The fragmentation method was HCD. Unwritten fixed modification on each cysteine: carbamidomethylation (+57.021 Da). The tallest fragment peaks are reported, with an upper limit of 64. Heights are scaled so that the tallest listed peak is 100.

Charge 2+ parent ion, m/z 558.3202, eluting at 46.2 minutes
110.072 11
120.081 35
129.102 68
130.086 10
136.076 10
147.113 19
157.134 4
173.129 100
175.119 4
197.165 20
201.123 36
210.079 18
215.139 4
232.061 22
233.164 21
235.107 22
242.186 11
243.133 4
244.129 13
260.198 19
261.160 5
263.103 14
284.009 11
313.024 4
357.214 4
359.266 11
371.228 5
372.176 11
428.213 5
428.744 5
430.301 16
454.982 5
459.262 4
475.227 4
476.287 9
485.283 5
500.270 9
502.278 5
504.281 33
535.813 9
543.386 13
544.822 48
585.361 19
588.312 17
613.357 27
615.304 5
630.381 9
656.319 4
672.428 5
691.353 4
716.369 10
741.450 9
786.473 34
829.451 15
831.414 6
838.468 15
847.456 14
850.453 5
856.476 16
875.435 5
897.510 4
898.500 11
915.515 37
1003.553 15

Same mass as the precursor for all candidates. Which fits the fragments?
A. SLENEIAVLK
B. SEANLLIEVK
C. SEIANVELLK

A, namely SLENEIAVLK. b and y ions that find a matching peak: 9 for A, 1 for B and 3 for C.

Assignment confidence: 99%
Ions assigned: 129.10 is y1-H2O+; 130.09 is y1-NH3+; 147.11 is y1+; 173.13 is a2+; 201.12 is b2+; 242.19 is y2-H2O+; 260.20 is y2+; 359.27 is y3+; 428.21 is internal NEIA; 430.30 is y4+; 543.39 is y5+; 672.43 is y6+; 786.47 is y7+; 897.51 is y8-H2O+; 898.50 is y8-NH3+; 915.52 is y8+